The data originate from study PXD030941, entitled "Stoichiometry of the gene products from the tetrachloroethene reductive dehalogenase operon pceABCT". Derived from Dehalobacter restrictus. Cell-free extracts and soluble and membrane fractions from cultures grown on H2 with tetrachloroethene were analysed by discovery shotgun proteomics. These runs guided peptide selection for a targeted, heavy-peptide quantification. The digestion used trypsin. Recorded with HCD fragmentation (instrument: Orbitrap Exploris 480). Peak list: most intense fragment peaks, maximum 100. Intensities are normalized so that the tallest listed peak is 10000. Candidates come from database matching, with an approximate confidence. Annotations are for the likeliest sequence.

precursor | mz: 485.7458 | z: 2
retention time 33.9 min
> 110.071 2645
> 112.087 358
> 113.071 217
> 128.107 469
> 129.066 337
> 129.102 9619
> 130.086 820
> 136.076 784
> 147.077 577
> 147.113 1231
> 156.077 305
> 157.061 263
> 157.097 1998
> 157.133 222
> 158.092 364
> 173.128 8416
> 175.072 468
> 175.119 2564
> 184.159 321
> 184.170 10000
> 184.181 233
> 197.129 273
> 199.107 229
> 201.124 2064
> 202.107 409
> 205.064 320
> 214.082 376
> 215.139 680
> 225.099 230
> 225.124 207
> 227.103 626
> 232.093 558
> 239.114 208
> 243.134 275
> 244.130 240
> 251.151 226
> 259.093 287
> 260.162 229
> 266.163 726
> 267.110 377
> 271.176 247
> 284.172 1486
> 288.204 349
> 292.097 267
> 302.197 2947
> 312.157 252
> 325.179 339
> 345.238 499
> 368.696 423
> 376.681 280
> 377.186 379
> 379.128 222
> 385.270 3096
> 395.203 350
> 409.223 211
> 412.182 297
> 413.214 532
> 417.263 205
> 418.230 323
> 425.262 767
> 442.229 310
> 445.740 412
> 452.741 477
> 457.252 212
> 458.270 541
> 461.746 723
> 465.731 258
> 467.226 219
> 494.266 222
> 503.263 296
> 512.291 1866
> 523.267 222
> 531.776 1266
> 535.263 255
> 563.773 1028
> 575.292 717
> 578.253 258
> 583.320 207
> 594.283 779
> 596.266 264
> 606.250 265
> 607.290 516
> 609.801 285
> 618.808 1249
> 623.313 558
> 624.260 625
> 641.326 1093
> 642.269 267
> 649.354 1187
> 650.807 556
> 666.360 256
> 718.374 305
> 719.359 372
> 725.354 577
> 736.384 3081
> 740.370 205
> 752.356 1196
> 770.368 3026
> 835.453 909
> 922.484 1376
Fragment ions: {"y1": 147.113, "y2": 284.172, "y3": 413.214, "y5": 641.326, "y6": 770.368, "y7²⁺": 442.229, "b2": 201.124, "y1-H2O": 129.102, "y1-NH3": 130.086, "y2-H2O": 266.163, "y3-H2O": 395.203, "y5-H2O": 623.313, "y6-H2O": 752.356, "y6-H2O²⁺": 376.681, "b3-H2O": 312.157, "a2": 173.128, "immonium H": 110.071}
Putative IDs:
1. SLEEVEHK	very high
PTMs: none
Theoretical neutral mass: 969.4767 Da
Share of listed intensity explained: 37%
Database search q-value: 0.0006
Protein's organism: Dehalobacter restrictus
Measured neutral mass: 969.477 Da
Another precursor seems to contribute: GVSSGM(+15.99)SVSHSHIR (3+), giving b2 157.097, y1 175.119, b3 244.130, y2 288.204, y3 425.262, y4 512.291, y5 649.354, y6 736.384, y7 835.453, y8 922.484